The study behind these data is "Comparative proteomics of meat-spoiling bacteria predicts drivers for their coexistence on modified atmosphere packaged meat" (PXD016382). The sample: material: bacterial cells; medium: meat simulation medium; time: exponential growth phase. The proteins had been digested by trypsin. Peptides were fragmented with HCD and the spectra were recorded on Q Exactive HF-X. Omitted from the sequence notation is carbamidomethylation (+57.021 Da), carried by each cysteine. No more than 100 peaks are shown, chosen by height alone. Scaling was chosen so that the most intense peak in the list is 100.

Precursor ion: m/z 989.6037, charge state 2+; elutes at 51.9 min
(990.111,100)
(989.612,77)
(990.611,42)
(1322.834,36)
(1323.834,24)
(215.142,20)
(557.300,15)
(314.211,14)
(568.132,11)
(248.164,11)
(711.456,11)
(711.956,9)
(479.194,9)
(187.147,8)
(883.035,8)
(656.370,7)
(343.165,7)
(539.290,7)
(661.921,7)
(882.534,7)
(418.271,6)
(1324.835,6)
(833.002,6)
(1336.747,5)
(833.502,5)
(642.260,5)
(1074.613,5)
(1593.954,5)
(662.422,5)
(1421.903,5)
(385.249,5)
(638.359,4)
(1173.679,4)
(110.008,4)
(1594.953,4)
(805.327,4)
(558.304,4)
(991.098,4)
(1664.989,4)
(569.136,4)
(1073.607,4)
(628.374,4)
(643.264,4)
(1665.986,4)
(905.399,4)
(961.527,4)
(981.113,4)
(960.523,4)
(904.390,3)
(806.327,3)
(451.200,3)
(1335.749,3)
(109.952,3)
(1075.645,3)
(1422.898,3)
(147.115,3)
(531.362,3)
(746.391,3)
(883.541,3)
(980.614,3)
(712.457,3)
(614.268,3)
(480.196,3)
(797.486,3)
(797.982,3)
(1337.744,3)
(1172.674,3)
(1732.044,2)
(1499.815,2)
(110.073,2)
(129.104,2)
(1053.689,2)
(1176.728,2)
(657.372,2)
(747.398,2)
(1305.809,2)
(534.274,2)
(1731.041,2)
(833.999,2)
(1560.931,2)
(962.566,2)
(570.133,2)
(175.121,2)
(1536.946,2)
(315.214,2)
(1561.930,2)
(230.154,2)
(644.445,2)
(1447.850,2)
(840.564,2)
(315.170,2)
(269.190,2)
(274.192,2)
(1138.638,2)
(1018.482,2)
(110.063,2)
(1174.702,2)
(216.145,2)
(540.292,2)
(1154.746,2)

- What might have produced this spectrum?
  TLVAGDVPATGRPVLLGITK 99%

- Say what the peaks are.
  129.104 = y1-H2O, 147.115 = y1, 187.147 = a2, 215.142 = b2, 216.145 = b2 13C, 230.154 = y2-H2O, 248.164 = y2, 314.211 = b3, 315.214 = b3 13C, 343.165 = int VAGD, 385.249 = b4, 418.271 = y4, 531.362 = y5, 539.290 = b6-H2O, 540.292 = b6-H2O 13C, 557.300 = b6, 558.304 = b6 13C, 628.374 = a7, 638.359 = b7-H2O, 644.445 = y6, 656.370 = b7, 657.372 = b7 13C, 661.921 = y13(2+), 662.422 = y13(2+) 13C, 711.456 = y14(2+), 711.956 = y14(2+) 13C, 712.457 = y14(2+) 13C2, 797.486 = y16(2+), 797.982 = y16(2+) 13C, 833.002 = y17(2+), 833.502 = y17(2+) 13C, 833.999 = y17(2+) 13C2, 840.564 = y8, 882.534 = y18(2+), 883.035 = y18(2+) 13C, 883.541 = y18(2+) 13C2, 1053.689 = y10, 1138.638 = b12, 1154.746 = y11, 1305.809 = y13-NH3, 1322.834 = y13, 1323.834 = y13 13C, 1324.835 = y13 13C2, 1421.903 = y14, 1422.898 = y14 13C, 1447.850 = b15, 1560.931 = b16, 1561.930 = b16 13C, 1593.954 = y16, 1594.953 = y16 13C, 1664.989 = y17, 1665.986 = y17 13C, 1731.041 = b18, 1732.044 = b18 13C

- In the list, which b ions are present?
  b2, b3, b4, b6, b7, b12, b15, b16 and b18.